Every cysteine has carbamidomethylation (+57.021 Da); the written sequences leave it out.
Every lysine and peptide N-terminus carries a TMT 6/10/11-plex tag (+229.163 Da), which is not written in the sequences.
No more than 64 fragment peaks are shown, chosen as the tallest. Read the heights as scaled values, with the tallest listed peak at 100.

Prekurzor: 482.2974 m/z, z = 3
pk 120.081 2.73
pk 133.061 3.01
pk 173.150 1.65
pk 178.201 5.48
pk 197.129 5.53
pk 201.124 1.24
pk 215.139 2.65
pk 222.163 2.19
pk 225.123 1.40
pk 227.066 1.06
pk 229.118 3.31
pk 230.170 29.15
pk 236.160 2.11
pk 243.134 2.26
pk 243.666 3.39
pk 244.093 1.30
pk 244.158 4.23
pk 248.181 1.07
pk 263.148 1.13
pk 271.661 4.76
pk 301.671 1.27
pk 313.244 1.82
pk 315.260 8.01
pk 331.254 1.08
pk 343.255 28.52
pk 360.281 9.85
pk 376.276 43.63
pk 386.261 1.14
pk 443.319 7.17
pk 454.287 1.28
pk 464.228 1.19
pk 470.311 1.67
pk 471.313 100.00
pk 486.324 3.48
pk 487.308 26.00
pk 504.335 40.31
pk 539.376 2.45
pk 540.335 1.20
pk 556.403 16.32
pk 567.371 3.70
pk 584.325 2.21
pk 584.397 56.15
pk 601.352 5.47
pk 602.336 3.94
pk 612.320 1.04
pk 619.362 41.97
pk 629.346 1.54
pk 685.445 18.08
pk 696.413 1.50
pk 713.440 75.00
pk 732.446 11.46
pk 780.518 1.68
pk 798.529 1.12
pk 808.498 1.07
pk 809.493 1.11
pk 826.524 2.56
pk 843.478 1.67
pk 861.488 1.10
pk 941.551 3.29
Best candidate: LQLEIDQK (prob. 99%)
PTMs: only the fixed ones | Formula: C59[13C]8H115N13[15N]2O19 | Monoisotopic mass: 1443.8703 Da | Precursor mass error: +0.1 ppm | Matched intensity: 90% | Protein: Nuclear migration protein nudC (Nudc, O35685) | Position in protein: 115-122 | Precursor neutral mass: 1443.870 Da
Assignments: 201.12 -> int(ID-CO) | 215.14 -> int(LE-CO) | 225.12 -> int(LE-H2O) | 229.12 -> int(ID) | 230.17 -> intact tag | 243.13 -> int(LE) | 244.09 -> int(DQ) | 244.16 -> y2-NH3(2+) | 301.67 -> y3-NH3(2+) | 315.26 -> a1 | 343.26 -> b1 | 376.28 -> y1 | 443.32 -> a2 | 454.29 -> b2-NH3 | 471.31 -> b2 | 486.32 -> y2-H2O | 487.31 -> y2-NH3 | 504.34 -> y2 | 556.40 -> a3 | 567.37 -> b3-NH3 | 584.40 -> b3 | 601.35 -> y3-H2O | 602.34 -> y3-NH3 | 619.36 -> y3 | 685.45 -> a4 | 696.41 -> b4-NH3 | 713.44 -> b4 | 732.45 -> y4 | 798.53 -> a5 | 809.49 -> b5-NH3 | 826.52 -> b5 | 843.48 -> y5-H2O | 861.49 -> y5 | 941.55 -> b6

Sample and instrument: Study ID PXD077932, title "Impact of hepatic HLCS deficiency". Sample species: Mus musculus. Conditions of this sample: run type: fraction series; material: liver; genotype: Hlcs floxed; time: 24 h fasted; tmt mix: eGFP-injected control and iCre-injected Hlcs liver knockout; fraction: 6. Digestion was done with trypsin. Data were collected with HCD fragmentation on Orbitrap Fusion Lumos.